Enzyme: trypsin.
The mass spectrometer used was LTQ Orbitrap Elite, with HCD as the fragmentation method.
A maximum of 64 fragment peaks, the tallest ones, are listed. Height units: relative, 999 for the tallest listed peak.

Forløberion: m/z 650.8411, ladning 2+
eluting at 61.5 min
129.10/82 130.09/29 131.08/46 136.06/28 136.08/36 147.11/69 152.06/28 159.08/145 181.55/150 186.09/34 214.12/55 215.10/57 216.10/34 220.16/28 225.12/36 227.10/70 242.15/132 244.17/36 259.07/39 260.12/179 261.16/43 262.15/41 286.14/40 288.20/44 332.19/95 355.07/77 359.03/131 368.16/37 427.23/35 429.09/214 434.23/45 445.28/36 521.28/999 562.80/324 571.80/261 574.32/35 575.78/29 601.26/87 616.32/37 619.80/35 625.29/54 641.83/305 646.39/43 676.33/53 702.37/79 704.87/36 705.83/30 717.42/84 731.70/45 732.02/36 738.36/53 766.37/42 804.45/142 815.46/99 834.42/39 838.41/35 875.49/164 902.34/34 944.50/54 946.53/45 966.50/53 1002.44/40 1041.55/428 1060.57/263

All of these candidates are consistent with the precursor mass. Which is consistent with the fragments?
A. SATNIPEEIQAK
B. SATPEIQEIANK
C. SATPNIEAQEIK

It's B: SATPEIQEIANK.

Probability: 0.99
Interpreted peaks: 129.10 = y1-H2O+, 130.09 = y1-NH3+, 131.08 = a2+, 147.11 = y1+, 159.08 = b2+, 186.09 = int. AN, 227.10 = int. PE, 242.15 = int. IQ, 260.12 = b3+, 261.16 = y2+, 332.19 = y3+, 445.28 = y4+, 521.28 = y9++, 562.80 = y10-H2O++, 571.80 = y10++, 574.32 = y5+, 641.83 = p-H2O++, 702.37 = y6+, 815.46 = y7+, 944.50 = y8+, 1041.55 = y9+